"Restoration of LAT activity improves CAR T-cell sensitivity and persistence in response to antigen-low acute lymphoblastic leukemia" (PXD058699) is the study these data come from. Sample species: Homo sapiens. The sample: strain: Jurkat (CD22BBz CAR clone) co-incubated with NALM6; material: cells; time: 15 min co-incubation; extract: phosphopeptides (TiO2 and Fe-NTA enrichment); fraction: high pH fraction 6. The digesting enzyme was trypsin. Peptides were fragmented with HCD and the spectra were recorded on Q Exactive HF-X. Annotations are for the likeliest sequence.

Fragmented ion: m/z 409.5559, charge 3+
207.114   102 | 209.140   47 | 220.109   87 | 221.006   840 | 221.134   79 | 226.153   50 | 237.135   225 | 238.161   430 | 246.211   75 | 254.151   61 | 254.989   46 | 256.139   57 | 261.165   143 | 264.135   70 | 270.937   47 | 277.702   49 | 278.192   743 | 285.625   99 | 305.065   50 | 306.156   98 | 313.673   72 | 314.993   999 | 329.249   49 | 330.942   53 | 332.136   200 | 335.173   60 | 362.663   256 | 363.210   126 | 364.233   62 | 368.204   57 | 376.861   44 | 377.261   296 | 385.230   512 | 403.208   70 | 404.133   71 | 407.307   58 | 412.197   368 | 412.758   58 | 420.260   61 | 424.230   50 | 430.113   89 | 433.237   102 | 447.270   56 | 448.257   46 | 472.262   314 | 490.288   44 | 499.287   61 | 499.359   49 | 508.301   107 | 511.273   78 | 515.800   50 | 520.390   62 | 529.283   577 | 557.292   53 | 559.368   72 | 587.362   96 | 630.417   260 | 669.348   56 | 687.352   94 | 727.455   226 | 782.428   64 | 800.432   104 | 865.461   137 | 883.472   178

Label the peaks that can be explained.
m/z 221.134: y2-NH3
m/z 238.161: y2
m/z 246.211: b2
m/z 256.139: y5-H2O 2+
m/z 329.249: b3-H3PO4
m/z 335.173: y7-H2O 2+
m/z 368.204: y3-NH3
m/z 385.230: y3
m/z 472.262: y4
m/z 499.359: b5-H3PO4
m/z 508.301: y10-H3PO4 2+
m/z 511.273: y5-H2O
m/z 529.283: y5
m/z 557.292: y10 2+
m/z 669.348: y7-H2O
m/z 687.352: y7
m/z 782.428: y8-H2O
m/z 800.432: y8
m/z 883.472: y9-H3PO4

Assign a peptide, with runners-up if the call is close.
- IK[Label:2H(4)]T[Phospho]LGTGSFGR[Label:13C(6)] | probable
- IK[Label:2H(4)]TLGT[Phospho]GSFGR[Label:13C(6)] | unlikely

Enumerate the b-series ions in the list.
b2.